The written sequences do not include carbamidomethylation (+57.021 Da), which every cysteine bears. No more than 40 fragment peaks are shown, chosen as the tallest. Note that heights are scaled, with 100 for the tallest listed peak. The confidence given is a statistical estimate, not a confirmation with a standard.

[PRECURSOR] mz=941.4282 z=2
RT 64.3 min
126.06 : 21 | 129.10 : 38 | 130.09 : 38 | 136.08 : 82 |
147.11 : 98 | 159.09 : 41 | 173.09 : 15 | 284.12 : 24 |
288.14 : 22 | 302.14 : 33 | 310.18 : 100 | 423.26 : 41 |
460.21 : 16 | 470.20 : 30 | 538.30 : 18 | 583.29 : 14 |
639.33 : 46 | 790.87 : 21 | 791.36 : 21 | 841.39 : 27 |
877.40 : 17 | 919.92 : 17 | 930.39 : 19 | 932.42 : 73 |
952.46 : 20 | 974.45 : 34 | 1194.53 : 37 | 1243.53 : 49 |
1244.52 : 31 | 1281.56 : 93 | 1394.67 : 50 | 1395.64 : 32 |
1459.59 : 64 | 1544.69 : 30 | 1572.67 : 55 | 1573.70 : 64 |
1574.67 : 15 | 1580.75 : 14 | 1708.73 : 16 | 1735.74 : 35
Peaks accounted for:
147.11,y1
310.18,y2
423.26,y3
639.33,y5
877.40,y7
974.45,y8
1194.53,y10
1281.56,y11
1394.67,y12
1580.75,y13
790.87,y13++
841.39,y14++
302.14,b3
1243.53,b11
1459.59,b13
1572.67,b14
1735.74,b15
129.10,y1-H2O
130.09,y1-NH3
284.12,b3-H2O
470.20,b4-H2O
583.29,b5-H2O
173.09,a2
1544.69,a14
932.42,p-H2O++
288.14,internal-TW
136.08,imm Y
159.09,imm W
Putative peptide: EATWLSGYPTDSELYK with a sodium ion in place of a proton (+21.982 Da); the site is not settled
Posterior probability: 0.90

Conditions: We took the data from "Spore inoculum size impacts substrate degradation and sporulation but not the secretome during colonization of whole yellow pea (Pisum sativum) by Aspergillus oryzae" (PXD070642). Species in the dataset: Lathyrus oleraceus and Aspergillus oryzae RIB40. Proteins were cut into peptides with trypsin. Measurements were performed with Orbitrap Exploris 480 as the instrument.